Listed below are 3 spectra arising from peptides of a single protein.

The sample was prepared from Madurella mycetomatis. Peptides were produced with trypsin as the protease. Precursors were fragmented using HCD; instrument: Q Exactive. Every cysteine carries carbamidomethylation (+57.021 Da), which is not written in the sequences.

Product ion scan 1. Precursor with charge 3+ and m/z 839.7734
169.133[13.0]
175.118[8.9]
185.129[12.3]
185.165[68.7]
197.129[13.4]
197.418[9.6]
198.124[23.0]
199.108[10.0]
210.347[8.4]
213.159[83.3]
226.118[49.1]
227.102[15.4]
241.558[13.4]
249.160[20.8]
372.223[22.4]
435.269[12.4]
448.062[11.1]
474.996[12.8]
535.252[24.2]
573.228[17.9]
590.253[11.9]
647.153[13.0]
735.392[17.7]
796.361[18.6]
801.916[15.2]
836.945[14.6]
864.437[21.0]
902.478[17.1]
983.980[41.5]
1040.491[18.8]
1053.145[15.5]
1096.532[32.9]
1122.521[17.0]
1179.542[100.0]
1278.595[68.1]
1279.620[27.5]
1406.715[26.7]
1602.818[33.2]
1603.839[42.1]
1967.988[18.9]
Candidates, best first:
#1 VLIPQYGGSPVKVGEEEYHLFR, probability 99%
Annotation: 175.118 y1 | 435.269 y3 | 735.392 y5 | 864.437 y6 | 1122.521 y8 | 1179.542 y9 | 1278.595 y10 | 1406.715 y11 | 1602.818 y13 | 801.916 y13(2+) | 983.980 y17(2+) | 1096.532 y19(2+) | 213.159 b2 | 185.165 a2 | 169.133 PV-CO internal | 197.129 PV internal | 198.124 PQ-CO internal | 226.118 PQ internal | 590.253 PQYGGS internal

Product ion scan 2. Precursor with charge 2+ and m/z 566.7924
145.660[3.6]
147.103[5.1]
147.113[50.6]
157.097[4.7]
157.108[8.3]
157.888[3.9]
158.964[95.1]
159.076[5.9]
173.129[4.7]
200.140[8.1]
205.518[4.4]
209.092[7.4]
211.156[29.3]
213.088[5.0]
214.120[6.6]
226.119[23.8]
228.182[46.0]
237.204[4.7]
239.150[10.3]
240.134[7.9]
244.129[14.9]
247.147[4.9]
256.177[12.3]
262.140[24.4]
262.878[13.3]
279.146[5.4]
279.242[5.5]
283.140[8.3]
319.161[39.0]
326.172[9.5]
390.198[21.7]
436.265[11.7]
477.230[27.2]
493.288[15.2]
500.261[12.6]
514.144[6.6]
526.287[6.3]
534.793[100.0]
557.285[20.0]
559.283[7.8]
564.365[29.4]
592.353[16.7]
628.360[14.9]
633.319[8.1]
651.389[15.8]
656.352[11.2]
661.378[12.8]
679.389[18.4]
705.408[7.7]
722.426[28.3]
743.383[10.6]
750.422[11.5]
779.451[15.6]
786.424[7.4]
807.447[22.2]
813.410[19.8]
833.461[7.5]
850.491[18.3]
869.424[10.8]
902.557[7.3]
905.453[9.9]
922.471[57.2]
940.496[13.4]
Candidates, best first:
#1 RVPM[Oxidation]GVSAGDK, probability 99%
Annotation: 147.113 y1 | 262.140 y2 | 319.161 y3 | 390.198 y4 | 477.230 y5 | 633.319 y7 | 256.177 b2 | 500.261 b4 | 557.285 b5 | 279.146 b5(2+) | 656.352 b6 | 743.383 b7 | 244.129 y2-H2O | 813.410 y9-CH4SO | 239.150 b2-NH3 | 436.265 b4-CH4SO | 493.288 b5-CH4SO | 592.353 b6-CH4SO | 679.389 b7-CH4SO | 750.422 b8-CH4SO | 807.447 b9-CH4SO | 922.471 b10-CH4SO | 228.182 a2 | 628.360 a6 | 534.793 prec-CH4SO(2+)

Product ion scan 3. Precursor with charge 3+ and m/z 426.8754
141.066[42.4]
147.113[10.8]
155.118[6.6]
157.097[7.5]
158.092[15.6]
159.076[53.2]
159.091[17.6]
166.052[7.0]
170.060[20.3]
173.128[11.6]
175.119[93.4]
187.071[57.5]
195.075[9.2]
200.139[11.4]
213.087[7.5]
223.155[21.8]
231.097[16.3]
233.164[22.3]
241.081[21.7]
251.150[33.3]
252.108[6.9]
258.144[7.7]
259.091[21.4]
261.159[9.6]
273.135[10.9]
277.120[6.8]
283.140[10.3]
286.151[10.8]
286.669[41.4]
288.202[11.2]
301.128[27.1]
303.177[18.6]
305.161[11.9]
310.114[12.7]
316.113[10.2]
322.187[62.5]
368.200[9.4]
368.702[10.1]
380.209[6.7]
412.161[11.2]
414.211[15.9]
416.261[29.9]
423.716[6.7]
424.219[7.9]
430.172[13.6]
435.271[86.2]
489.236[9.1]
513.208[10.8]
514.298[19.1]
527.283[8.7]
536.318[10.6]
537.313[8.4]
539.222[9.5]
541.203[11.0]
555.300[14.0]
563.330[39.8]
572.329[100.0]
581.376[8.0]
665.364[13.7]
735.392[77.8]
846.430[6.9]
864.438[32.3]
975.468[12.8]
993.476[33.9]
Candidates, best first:
#1 VGEEEYHLFR, probability 99%
Annotation: 175.119 y1 | 322.187 y2 | 435.271 y3 | 572.329 y4 | 286.669 y4(2+) | 735.392 y5 | 368.200 y5(2+) | 864.438 y6 | 993.476 y7 | 157.097 b2 | 158.092 y1-NH3 | 305.161 y2-NH3 | 555.300 y4-NH3 | 846.430 y6-H2O | 423.716 y6-H2O(2+) | 975.468 y7-H2O | 258.144 a3 | 159.076 GE-CO internal | 187.071 GE internal | 223.155 HL-CO internal | 231.097 EE-CO internal | 233.164 LF-CO internal | 241.081 EE-H2O internal | 251.150 HL internal | 259.091 EE internal | 261.159 LF internal | 273.135 YH-CO internal | 301.128 YH internal | 316.113 GEE internal | 412.161 EYH-H2O internal | 414.211 YHL internal | 430.172 EYH internal

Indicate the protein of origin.
10 kDa heat shock protein, mitochondrial (MMYC01_200916, A0A175WF15).

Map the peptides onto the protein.
RVPMGVSAGDK (77-87), VLIPQYGGSPVKVGEEEYHLFR (88-109), VGEEEYHLFR (100-109).

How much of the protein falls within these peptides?
33 out of 119 residues (28%).